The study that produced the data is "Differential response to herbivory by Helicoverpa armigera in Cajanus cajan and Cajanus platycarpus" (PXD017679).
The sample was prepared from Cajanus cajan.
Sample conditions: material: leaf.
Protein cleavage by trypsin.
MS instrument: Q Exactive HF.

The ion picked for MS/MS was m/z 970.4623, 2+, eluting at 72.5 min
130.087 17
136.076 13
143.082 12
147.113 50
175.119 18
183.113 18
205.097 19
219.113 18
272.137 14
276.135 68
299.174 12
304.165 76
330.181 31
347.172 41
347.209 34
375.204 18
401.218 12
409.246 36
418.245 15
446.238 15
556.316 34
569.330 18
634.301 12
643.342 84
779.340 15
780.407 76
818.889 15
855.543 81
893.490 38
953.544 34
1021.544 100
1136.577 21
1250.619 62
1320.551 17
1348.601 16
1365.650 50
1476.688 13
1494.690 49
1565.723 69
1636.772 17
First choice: VGFAAEDNDGALHSFYVK, almost certain
Cleavages seen: 13 of 17
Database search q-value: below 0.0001
Protein match: Fasciclin-like arabinogalactan protein 2 (KK1_030201, A0A151RZY4)
Precursor neutral mass: 1938.910 Da
Order taken from the database: V1-F3, G10-A11, Y16-V17
Peak identities: 1021.54 is y9+; 643.34 is y5+; 304.17 is b3+; 780.41 is y6+; 1565.72 is y14+; 276.14 is internal GFA; 1250.62 is y11+; 1365.65 is y12+; 147.11 is y1+; 1494.69 is y13+; 347.17 is internal GFAA; 893.49 is y7+; 409.25 is y3+; 347.21 is a4+; 556.32 is y4+; 1136.58 is y10+; 205.10 is internal GF; 375.20 is b4+; 219.11 is internal FA; 1636.77 is y15+; 130.09 is y1-NH3+; 446.24 is b5+; 418.25 is a5+; 818.89 is y15++; 136.08 is immonium Y; 1476.69 is y13-H2O+; 143.08 is internal AA